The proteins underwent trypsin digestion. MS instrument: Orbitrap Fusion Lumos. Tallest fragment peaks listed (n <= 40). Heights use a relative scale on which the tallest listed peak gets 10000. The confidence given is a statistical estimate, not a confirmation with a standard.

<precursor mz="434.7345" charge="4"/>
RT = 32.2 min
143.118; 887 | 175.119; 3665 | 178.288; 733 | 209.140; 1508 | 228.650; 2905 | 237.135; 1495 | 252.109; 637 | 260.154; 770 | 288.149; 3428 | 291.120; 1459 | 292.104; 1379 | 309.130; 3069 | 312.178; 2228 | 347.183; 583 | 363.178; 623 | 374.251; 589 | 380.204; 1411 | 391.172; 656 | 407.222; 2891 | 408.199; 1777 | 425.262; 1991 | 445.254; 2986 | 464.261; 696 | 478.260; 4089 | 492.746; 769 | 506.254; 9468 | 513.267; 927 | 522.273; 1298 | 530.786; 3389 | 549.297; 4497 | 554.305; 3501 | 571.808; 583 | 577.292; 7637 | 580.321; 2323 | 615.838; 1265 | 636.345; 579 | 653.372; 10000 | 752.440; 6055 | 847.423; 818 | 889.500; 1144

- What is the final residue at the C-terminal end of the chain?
  Arginine, R.

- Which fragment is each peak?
  y5 (653.372) | b4 (506.254) | b5 (577.292) | y6 (752.440) | a5 (549.297) | a4 (478.260) | y1 (175.119) | y4 (554.305) | b2 (288.149) | y9^2+ (530.786) | internal GNH (309.130) | y7^2+ (445.254) | a3 (407.222) | y10^2+ (580.321) | y2 (312.178) | y3 (425.262) | internal VGNH (408.199) | internal HV-CO (209.140) | internal HV (237.135) | y9-NH3^2+ (522.273) | y11^2+ (615.838) | y7 (889.500) | b8 (847.423) | a2 (260.154) | b9^2+ (492.746) | internal NH (252.109) | y10-NH3^2+ (571.808) | y5-NH3 (636.345)

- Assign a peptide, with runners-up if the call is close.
  * RMFAAVGNHVVELHR (99%)

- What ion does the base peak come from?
  The m/z 653.372 peak is y5, meaning the last 5 residues (VELHR), charge 1+.